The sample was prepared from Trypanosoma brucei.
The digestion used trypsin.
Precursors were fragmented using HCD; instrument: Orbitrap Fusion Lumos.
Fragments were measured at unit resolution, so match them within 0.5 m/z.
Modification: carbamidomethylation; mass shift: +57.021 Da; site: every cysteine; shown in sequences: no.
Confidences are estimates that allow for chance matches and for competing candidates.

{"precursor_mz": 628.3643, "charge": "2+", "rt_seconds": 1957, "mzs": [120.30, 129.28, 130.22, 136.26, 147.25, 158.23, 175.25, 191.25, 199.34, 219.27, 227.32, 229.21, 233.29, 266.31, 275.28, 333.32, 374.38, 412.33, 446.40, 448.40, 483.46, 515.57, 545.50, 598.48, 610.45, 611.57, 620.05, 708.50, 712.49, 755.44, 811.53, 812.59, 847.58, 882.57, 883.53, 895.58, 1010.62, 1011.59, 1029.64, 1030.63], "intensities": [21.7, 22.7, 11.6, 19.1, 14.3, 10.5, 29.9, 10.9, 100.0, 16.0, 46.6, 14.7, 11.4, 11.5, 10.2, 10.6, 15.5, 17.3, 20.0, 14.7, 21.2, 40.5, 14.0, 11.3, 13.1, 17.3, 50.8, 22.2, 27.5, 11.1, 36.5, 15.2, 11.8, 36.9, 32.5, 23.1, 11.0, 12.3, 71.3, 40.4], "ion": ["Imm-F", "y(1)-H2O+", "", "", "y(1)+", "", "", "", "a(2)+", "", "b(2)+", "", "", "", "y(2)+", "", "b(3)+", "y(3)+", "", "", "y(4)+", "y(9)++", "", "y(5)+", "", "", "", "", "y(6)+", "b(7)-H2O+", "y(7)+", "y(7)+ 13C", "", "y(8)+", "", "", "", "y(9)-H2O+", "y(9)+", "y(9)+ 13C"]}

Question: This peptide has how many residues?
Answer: It contains 11 residues.

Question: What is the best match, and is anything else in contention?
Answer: LIFAVNDAHKK
Assignment confidence: 99%
Other contenders: nothing close

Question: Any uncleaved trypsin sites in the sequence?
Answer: 1 missed, following K10.

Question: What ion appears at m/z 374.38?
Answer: m/z 374.38 represents b(3)+, namely the first 3 residues (LIF), charge 1+.